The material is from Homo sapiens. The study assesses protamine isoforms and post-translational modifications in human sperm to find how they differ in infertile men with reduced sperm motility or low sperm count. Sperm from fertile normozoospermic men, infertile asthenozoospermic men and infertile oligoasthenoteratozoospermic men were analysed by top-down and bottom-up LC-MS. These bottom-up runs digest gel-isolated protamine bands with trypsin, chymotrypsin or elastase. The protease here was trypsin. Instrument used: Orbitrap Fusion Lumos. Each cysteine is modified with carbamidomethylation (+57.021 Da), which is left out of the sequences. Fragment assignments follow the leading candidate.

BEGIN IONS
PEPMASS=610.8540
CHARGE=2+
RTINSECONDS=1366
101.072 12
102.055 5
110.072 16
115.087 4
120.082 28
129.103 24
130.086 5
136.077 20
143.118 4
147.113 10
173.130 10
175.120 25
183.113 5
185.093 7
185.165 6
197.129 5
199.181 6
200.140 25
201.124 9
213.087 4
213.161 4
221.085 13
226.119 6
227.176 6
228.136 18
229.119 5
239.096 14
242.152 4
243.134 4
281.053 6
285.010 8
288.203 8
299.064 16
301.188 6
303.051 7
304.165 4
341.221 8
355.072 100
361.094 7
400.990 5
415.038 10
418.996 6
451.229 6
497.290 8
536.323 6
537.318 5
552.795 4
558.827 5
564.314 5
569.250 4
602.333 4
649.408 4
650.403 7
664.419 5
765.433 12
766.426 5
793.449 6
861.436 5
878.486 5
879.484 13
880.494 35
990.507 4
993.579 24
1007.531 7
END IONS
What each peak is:
* 175.120 = y1+ +R
* 664.419 = y5+
* 880.494 = y7+ +SE
* 993.579 = y8+ +L
* 497.290 = y8++
* 228.136 = b2+ +NL
* 341.221 = b3+ +L
* 200.140 = a2+
* 102.055 = E immonium
* 120.082 = F immonium
Proposed peptide: NLLSETIFKR
Certainty: near certain
Modified residues: none | Monoisotopic mass: 1219.6925 Da | Precursor error: +0.8 ppm | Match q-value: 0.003 | From protein: A-kinase anchor protein 3 (AKAP3, O75969) | Residues: 600-609 | Organism: Homo sapiens